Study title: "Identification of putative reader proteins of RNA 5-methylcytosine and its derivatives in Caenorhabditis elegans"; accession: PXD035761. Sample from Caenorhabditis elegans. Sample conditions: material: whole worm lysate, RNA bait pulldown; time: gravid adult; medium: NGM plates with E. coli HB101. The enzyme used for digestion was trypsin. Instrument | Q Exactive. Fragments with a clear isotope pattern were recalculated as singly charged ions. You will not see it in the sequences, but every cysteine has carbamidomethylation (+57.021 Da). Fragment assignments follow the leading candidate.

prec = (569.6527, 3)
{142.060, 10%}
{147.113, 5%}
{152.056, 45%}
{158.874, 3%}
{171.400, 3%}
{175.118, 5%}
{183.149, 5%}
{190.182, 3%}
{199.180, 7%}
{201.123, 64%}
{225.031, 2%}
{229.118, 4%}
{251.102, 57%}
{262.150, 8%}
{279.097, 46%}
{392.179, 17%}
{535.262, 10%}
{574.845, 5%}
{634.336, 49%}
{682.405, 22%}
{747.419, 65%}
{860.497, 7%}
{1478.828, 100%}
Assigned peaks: {"175.118": "y1", "262.150": "y2", "574.845": "y9²⁺", "682.405": "y11²⁺", "1478.828": "y12", "229.118": "b2", "201.123": "a2"}
Candidates, best first:
* DIDSKYRLILVESR: 0.90
Mods: none
Intensity explained: 38%
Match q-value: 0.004
From protein: Small ribosomal subunit protein uS15 (rps-13, P51404)
Protein's organism: Caenorhabditis elegans
Observed mass: 1705.936 Da